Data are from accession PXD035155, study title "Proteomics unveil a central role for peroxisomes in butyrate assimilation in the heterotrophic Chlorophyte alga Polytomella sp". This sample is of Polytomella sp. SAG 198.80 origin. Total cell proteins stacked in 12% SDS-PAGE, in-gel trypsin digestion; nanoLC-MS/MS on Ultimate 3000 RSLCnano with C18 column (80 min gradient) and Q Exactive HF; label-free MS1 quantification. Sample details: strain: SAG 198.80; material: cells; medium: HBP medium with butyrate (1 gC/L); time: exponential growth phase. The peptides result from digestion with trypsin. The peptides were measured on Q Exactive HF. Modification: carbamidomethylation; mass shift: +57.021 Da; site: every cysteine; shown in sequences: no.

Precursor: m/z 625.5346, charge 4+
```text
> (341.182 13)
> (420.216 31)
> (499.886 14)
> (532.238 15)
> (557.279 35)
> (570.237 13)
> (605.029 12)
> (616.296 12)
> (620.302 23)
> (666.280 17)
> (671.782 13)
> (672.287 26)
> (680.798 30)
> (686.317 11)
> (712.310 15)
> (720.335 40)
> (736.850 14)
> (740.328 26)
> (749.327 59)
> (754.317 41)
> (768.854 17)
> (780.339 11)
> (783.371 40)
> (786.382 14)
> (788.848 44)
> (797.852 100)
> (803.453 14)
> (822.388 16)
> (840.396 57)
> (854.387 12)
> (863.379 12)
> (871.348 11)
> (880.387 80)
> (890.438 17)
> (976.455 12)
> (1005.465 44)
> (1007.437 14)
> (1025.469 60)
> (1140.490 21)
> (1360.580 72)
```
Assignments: 420.216 y4, 557.279 y5 +H, 686.317 y6 +E, 783.371 y7 +P, 840.396 y8 +G, 1025.469 y10 +GQ, 1140.490 y11 +D, 1360.580 y13 +GY, 680.798 y13^2, 749.327 y14^2 +H, 499.886 y14^3, 797.852 y15^2 +P, 532.238 y15^3, 854.387 y16^2 +L, 672.287 y18^3 +CM(ox), 822.388 y8-H2O, 671.782 y13-H2O^2, 740.328 y14-H2O^2, 788.848 y15-H2O^2
Candidate: QSGLVCM(ox)LPHGYDGQGPEHSSAR
Confidence: near certain
PTMs: oxidation on M7; Calculated mass: 2498.1067 Da; Precursor mass error: +1.0 ppm; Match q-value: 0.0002; Source protein: 2-oxoglutarate dehydrogenase, mitochondrial (PPAR00522_LOCUS21743, A0A7S0YTI5); Residues: 755-777; Neutral mass: 2498.109 Da; Order not fixed by the main ion series: Q1-V5, C6-M7, G11-Y12, G14-Q15, S20-R23